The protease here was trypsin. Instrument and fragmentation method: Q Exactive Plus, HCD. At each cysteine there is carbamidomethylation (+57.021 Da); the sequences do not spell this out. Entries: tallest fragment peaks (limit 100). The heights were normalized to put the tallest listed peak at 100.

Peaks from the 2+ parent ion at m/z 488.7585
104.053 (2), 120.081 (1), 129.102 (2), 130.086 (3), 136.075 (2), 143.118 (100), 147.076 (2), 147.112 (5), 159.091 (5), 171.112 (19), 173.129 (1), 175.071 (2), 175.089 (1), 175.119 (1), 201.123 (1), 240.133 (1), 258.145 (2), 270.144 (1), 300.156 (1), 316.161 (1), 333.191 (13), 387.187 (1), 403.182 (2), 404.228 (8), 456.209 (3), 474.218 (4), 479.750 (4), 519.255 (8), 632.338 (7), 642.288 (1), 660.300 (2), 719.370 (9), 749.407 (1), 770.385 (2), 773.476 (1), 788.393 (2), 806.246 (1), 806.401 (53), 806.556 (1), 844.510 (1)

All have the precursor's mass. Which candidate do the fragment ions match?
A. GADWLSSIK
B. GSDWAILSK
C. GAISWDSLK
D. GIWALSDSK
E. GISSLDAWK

Chosen: E (GISSLDAWK). Matched b and y ion counts: 1 for A, 1 for B, 1 for C, 3 for D and 9 for E.

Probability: 99%
Ion assignments: 147.11 y1 | 333.19 y2 | 404.23 y3 | 519.26 y4 | 632.34 y5 | 719.37 y6 | 806.40 y7 | 171.11 b2 | 258.15 b3 | 129.10 y1-H2O | 130.09 y1-NH3 | 316.16 y2-NH3 | 788.39 y7-H2O | 240.13 b3-H2O | 143.12 a2 | 479.75 prec-H2O 2+ | 147.08 int(SS-CO) | 173.13 int(IS-CO) | 175.07 int(SS) | 201.12 int(IS) | 300.16 int(LDA) | 387.19 int(SLDA) | 403.18 int(SSLD) | 159.09 W immonium